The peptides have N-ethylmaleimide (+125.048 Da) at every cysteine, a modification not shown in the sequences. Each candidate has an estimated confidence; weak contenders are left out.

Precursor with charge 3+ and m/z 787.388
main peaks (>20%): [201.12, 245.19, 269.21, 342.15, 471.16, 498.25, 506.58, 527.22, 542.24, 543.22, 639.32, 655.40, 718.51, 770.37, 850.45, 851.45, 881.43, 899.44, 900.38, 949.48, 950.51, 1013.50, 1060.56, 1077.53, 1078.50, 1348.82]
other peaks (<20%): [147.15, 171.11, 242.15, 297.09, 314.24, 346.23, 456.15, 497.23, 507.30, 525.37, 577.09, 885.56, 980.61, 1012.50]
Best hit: CIEALDELASLQVTM[Oxidation]QQAQK
Assignment confidence: secure
Alternatives: none found
Mods: oxidation on M15; Backbone bonds with an ion: 13 of 19
Marked peaks: 147.15 -> y1, 201.12 -> a1, 314.24 -> a2, 342.15 -> b2, 346.23 -> y3, 471.16 -> b3, 542.24 -> b4, 543.22 -> b4 isotope, 639.32 -> y11^2+, 655.40 -> b5, 770.37 -> b6, 850.45 -> y7, 851.45 -> y7 isotope, 881.43 -> b7-H2O, 899.44 -> b7, 900.38 -> b7 isotope, 949.48 -> y8, 1012.50 -> b8, 1060.56 -> y9-NH3, 1077.53 -> y9, 1078.50 -> y9 isotope, 1348.82 -> y12

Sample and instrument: Species in the dataset: Homo sapiens and Mus musculus. Experimental condition: extract: in-gel tryptic digest. The proteins underwent trypsin digestion. Note that the data were acquired on Orbitrap Fusion Lumos with HCD fragmentation. Low-resolution MS/MS; allow 0.5 m/z on fragment masses.